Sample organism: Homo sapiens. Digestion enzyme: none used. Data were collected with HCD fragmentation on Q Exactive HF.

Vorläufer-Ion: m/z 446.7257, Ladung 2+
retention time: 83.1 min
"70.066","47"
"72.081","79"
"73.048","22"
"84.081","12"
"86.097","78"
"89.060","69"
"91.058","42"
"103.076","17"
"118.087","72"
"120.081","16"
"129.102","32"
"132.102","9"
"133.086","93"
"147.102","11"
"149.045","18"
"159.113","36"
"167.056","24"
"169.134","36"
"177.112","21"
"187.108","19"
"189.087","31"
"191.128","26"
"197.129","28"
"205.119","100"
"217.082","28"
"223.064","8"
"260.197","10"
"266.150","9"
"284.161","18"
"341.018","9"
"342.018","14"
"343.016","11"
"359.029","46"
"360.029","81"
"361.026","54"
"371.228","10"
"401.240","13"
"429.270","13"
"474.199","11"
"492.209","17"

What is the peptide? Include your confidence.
{"SEFGAPVSV": "98%"}

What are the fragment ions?
- 70.066: imm P
- 72.081: imm V
- 118.087: y(1)
- 120.081: imm F
- 187.108: y(2)-H2O
- 189.087: a(2)
- 205.119: y(2)
- 217.082: b(2)
- 266.150: PVS-H2O internal
- 284.161: PVS internal
- 401.240: y(4)
- 474.199: b(5)-H2O
- 492.209: b(5)